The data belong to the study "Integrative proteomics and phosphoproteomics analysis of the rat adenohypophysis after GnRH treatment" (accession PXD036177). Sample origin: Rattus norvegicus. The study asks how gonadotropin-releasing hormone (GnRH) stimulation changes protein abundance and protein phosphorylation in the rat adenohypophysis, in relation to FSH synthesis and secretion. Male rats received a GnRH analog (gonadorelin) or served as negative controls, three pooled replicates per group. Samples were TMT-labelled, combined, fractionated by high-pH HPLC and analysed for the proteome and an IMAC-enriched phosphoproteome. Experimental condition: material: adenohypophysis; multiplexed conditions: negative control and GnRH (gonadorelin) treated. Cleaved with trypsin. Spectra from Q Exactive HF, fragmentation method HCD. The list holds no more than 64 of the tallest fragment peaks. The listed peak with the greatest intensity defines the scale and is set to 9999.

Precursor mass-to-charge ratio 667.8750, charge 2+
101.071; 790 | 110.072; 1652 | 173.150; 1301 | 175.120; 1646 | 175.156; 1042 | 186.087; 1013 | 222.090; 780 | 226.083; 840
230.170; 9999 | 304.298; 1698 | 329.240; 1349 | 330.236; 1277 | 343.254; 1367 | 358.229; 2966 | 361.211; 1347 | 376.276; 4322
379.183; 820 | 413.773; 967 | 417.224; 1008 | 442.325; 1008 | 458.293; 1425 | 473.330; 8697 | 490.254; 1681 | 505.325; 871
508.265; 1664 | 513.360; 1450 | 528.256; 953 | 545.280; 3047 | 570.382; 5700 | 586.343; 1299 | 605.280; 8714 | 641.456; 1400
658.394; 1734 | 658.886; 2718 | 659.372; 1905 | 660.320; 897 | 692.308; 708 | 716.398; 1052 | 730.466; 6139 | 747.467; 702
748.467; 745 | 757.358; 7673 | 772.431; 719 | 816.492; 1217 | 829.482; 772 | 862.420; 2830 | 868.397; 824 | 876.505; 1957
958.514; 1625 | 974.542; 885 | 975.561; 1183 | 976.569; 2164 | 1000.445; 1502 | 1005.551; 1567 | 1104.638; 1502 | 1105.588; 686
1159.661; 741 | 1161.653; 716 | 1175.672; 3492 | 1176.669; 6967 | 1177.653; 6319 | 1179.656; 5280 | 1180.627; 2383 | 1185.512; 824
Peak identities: 376.276 y1 +K(+229.16), 473.330 y2 +P, 730.466 y5 +SAV, 974.542 y7 +EN(+0.98), 361.211 b1 +(+229.16)-M, 490.254 b2 +E, 605.280 b3 +N(+0.98), 692.308 b4 +S, 862.420 b6 +AV, 230.170 cleaved tag
Proposed peptide: (+229.16)-MEN(+0.98)SAVPK(+229.16) (99%)
Calculated mass: 1333.7317 Da
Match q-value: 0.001
Protein: Splicing factor 3b, subunit 2 (Predicted), isoform CRA_a (Sf3b2, A6HZ38)
Position in protein: 396-403
Measured neutral mass: 1333.735 Da
Order taken from the database: A5-V6